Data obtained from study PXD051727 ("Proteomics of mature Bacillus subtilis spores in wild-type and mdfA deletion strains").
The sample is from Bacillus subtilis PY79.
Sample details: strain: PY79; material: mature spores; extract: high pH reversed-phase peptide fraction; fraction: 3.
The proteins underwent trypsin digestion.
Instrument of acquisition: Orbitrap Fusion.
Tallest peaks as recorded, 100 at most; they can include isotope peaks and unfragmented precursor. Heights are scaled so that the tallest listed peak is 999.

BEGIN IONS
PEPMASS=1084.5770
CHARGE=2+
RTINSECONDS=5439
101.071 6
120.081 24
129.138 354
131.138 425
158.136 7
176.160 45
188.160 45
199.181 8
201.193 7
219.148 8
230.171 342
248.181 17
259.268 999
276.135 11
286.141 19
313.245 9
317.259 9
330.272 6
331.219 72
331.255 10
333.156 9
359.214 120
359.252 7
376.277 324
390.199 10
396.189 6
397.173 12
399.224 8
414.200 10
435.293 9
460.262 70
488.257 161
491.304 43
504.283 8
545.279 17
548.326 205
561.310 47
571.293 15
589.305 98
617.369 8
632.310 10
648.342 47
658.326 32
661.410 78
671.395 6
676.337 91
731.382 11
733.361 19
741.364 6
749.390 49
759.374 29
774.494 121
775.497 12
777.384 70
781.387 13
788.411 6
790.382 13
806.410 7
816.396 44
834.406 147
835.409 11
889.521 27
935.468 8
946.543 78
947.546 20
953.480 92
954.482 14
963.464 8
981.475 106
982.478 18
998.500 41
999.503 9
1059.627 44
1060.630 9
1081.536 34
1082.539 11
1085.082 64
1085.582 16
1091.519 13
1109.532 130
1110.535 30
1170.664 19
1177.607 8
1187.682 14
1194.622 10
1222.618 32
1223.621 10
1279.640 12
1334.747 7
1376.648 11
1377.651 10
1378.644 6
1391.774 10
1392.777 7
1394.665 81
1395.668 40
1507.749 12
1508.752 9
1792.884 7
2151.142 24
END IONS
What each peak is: 376.28 y1 +K(+229.16) | 491.30 y2 +D | 548.33 y3 +G | 661.41 y4 +I | 774.49 y5 +L | 889.52 y6 +D | 946.54 y7 +G | 1059.63 y8 +L | 1187.68 y9 +Q | 1334.75 y10 +F | 1391.77 y11 +G | 359.21 b1 +(+229.16)-E | 488.26 b2 +E | 589.31 b3 +T | 676.34 b4 +S | 777.38 b5 +T | 834.41 b6 +G | 981.48 b7 +F | 1109.53 b8 +Q | 1222.62 b9 +L | 1279.64 b10 +G | 1394.67 b11 +D | 1507.75 b12 +L | 1792.88 b15 +IGD | 359.25 y1-NH3 | 1170.66 y9-NH3 | 571.29 b3-H2O | 658.33 b4-H2O | 759.37 b5-H2O | 816.40 b6-H2O | 963.46 b7-H2O | 1091.52 b8-H2O | 1376.65 b11-H2O | 331.22 a1 | 460.26 a2 | 561.31 a3 | 648.34 a4 | 749.39 a5 | 806.41 a6 | 953.48 a7 | 1081.54 a8 | 1194.62 a9 | 276.14 int(FQ) | 286.14 int(LGD) | 333.16 int(GFQ) | 399.22 int(LGDL) | 414.20 int(QLGD) | 101.07 imm. Q | 120.08 imm. F | 230.17 cleaved tag | 129.14 reporter | 131.14 reporter | 775.50 y5 isotope | 835.41 b6 isotope | 947.55 y7 isotope | 954.48 a7 isotope | 982.48 b7 isotope | 1060.63 y8 isotope | 1082.54 a8 isotope | 1110.54 b8 isotope | 1223.62 b9 isotope | 1377.65 b11-H2O isotope | 1378.64 b11-H2O 2nd isotope | 1392.78 y11 isotope | 1395.67 b11 isotope | 1508.75 b12 isotope
Peptide call: (+229.16)-EETSTGFQLGDLIGDK(+229.16)
Probability correct: 99%
Error: -0.9 ppm; Matched intensity: 73%; Cleavages seen: 15 of 15; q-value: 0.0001; Protein: Small ribosomal subunit protein bS1 homolog (ypfD, P38494)